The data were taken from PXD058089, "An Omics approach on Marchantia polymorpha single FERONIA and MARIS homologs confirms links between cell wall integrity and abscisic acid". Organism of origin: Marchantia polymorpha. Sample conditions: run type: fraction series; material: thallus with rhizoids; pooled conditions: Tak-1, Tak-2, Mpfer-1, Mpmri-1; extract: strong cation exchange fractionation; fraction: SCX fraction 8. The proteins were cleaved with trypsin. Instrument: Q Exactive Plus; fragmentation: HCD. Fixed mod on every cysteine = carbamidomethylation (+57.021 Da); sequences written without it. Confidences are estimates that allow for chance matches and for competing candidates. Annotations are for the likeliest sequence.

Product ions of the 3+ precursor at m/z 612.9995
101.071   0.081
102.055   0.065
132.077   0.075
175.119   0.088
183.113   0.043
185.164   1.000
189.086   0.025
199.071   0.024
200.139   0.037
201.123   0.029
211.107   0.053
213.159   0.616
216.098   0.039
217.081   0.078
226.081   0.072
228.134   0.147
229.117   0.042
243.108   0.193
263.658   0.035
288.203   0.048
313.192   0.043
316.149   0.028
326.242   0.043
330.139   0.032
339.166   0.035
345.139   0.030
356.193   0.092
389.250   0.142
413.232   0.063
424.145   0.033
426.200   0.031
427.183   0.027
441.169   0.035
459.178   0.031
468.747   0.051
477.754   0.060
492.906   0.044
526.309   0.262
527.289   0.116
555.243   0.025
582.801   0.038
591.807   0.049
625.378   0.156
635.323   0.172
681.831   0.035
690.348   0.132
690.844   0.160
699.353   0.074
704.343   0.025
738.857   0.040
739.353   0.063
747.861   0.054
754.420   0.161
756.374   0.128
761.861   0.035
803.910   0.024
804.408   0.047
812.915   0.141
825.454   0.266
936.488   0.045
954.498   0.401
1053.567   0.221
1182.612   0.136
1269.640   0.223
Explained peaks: y1 +R at 175.119, y2 +L at 288.203, y3 +T at 389.250, y4 +H at 526.309, y4(2+) at 263.658, y5 +V at 625.378, y5(2+) at 313.192, y6 +E at 754.420, y7 +A at 825.454, y7(2+) at 413.232, y8 +E at 954.498, y8(2+) at 477.754, y9 +V at 1053.567, y9(2+) at 527.289, y10 +E at 1182.612, y10(2+) at 591.807, y11 +S at 1269.640, y11(2+) at 635.323, y12(2+) +Q at 699.353, y13(2+) +N at 756.374, y14(2+) +L at 812.915, b2 +LV at 213.159, b3 +L at 326.242, y8-H2O at 936.488, y8-H2O(2+) at 468.747, y10-H2O(2+) at 582.801, y12-H2O(2+) at 690.348, y12-NH3(2+) at 690.844, y13-NH3(2+) at 747.861, y14-H2O(2+) at 803.910, y14-NH3(2+) at 804.408, a2 at 185.164, internal-SE-CO at 189.086, internal-SE-H2O at 199.071, internal-LN-CO at 200.139, internal-EV-CO at 201.123, internal-EV-H2O at 211.107, internal-QS at 216.098, internal-SE at 217.081, internal-LN at 228.134, internal-EV at 229.117, internal-NQ at 243.108, internal-SEV at 316.149, internal-NQS at 330.139, internal-QSE at 345.139, internal-LNQ at 356.193, imm Q at 101.071, imm E at 102.055
Peptide call: LVLNQSEVEAEVHTLR
ID confidence: 0.99
Alternatives: none close
PTMs: none
Elemental formula: C79H133N23O27
Theoretical neutral mass: 1835.9741 Da
Precursor error: +1.4 ppm
Bonds covered: 14 of 15
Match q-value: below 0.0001
Protein match: Uncharacterized protein (AXG93_399s1250, A0A176WL04)
Position in protein: 617-632
Precursor neutral mass: 1835.977 Da